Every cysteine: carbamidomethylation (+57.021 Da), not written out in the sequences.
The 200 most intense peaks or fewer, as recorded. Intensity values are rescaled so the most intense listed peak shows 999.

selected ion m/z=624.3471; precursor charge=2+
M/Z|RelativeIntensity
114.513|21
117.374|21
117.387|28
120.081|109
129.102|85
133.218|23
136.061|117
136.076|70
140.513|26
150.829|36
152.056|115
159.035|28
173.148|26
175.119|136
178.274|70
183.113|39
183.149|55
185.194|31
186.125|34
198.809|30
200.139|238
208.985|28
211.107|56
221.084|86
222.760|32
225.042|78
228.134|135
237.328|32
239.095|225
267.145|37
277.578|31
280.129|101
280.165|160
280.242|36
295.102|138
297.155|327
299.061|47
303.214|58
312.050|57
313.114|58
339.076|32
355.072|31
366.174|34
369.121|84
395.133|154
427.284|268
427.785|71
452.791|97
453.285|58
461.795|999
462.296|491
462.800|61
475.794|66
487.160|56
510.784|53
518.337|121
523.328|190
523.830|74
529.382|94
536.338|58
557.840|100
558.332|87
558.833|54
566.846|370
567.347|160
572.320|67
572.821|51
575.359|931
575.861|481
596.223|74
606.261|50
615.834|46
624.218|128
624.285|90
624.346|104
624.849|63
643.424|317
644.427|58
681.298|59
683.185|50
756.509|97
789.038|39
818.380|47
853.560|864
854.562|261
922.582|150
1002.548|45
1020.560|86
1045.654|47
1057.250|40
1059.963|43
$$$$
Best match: NLS(ph)PINLLKR
ID confidence: very strong, 99%
PTMs: phosphorylation on S3 | Formula: C52H95N16O17P | Precursor error: -0.2 ppm | Bond coverage: 7 of 9 | Order not shown by the fragments: N1-L2
Peaks accounted for: y1 = 175.119, a2 = 200.139, b2-NH3 = 211.107, b2 = 228.134, b3-H3PO4 = 297.155, y2 = 303.214, b3 = 395.133, y7^2 = 427.284, y7^2 M+1 = 427.785, y8-H3PO4^2 = 461.795, y8-H3PO4^2 M+1 = 462.296, y8-H3PO4^2 M+2 = 462.800, y8^2 = 510.784, y9-H3PO4^2 = 518.337, y4 = 529.382, parent-H3PO4^2 = 575.359, parent-H3PO4^2 M+1 = 575.861, parent-NH3^2 = 615.834, parent^2 = 624.346, parent^2 M+1 = 624.849, y5 = 643.424, y5 M+1 = 644.427, y6 = 756.509, y7 = 853.560, y7 M+1 = 854.562, y8-H3PO4 = 922.582, y8-H2O = 1002.548, y8 = 1020.560

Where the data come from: Organisms in this study: Saccharomyces cerevisiae and Homo sapiens. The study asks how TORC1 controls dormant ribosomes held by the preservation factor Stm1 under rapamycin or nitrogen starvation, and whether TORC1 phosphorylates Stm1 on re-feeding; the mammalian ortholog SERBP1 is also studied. Conditions of this sample: extract: phosphopeptides (Fe(III)-IMAC enrichment). Instrument | Orbitrap Fusion Lumos.